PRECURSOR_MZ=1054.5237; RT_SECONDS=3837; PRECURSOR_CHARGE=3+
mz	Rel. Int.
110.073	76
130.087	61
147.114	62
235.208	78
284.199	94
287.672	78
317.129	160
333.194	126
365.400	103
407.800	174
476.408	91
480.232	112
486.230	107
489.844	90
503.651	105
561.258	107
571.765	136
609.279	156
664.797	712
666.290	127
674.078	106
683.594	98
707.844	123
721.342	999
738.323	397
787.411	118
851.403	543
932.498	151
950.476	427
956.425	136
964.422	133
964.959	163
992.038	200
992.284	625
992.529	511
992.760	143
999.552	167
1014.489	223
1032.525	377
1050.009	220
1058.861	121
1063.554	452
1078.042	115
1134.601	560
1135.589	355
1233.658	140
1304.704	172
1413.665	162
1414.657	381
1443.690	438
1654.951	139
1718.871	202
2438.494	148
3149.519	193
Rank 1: MANLMGIEFHGELPSTEAVALVLEEM[Oxidation]WK
Assignment confidence: near certain, 99%
Calculated mass: 3160.5283 Da | Precursor error: +6.6 ppm | Protein's organism: Homo sapiens | Precursor neutral mass: 3160.549 Da
Peaks accounted for:
110.073,Imm-H
130.087,y(1)-NH3
147.114,y(1)
284.199,internal VAL
317.129,b(3)
333.194,y(2)
480.232,y(3)
561.258,b(5)
609.279,y(4)
738.323,y(5)
851.403,y(6)
950.476,y(7)
964.959,b(18)++
999.552,y(8)-CH4SO
1014.489,b(19)++
1050.009,b(20)++
1063.554,y(8)
1078.042,y(19)++
1134.601,y(9)
1233.658,y(10)
1304.704,y(11)
1443.690,b(13)
1718.871,y(15)

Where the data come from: The sample was sourced from Homo sapiens. Proteolysis was carried out with trypsin. MS/MS fragmentation: HCD.